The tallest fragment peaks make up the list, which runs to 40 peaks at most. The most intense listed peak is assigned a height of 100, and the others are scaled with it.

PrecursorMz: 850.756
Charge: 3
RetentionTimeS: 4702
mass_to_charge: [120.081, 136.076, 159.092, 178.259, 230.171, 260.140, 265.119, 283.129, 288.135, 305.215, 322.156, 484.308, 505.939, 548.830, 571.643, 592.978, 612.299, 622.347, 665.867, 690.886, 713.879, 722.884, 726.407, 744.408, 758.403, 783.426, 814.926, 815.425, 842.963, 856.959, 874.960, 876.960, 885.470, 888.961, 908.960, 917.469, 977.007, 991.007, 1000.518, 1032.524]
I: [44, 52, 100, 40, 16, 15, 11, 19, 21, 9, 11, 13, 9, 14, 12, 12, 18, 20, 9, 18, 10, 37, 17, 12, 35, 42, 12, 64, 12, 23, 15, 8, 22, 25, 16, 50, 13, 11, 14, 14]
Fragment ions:
| m/z | ion |
|---|---|
| 283.129 | y2 +YT |
| 484.308 | b3²⁺ +(+304.21)-TK(+304.21)E |
| 548.830 | b4²⁺ +E |
| 622.347 | b5²⁺ +M(+15.99) |
| 665.867 | b6²⁺ +S |
| 722.884 | b7²⁺ +N |
| 758.403 | b8²⁺ +A |
| 815.425 | b9²⁺ +N |
| 888.961 | b10²⁺ +F |
| 917.469 | b11²⁺ +G |
| 991.007 | b12²⁺ +F |
| 265.119 | y2-H2O |
| 713.879 | b7-H2O²⁺ |
| 908.960 | b11-NH3²⁺ |
| 1032.524 | b13-H2O²⁺ |
| 260.140 | internal TW-CO |
| 288.135 | internal TW |
| 120.081 | imm. F |
| 136.076 | imm. Y |
| 159.092 | imm. W |
| 305.215 | tag ion |
Proposed sequence: (+304.21)-TK(+304.21)EEM(+15.99)SNANFGFTWYT
Match confidence: 0.99
PTMs: a TMTpro tag on the N-terminus, a TMTpro tag on K2 and oxidation on M5
Elemental formula: C103[13C]14H170N22[15N]4O35S
Calculated mass: 2549.2394 Da
Explained intensity: 64%
Cleavages seen: 11 of 15
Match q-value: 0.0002
Protein's organism: Mus musculus
Measured neutral mass: 2549.246 Da
Residues the ladder does not order: T1-E3, T13-W14, Y15-T16

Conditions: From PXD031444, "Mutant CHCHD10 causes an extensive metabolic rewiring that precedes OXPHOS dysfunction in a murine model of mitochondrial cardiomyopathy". This one is from Mus musculus. Sample conditions: material: heart. Cleavage enzyme: trypsin. Peptides were fragmented with HCD and the spectra were recorded on Orbitrap Fusion Lumos.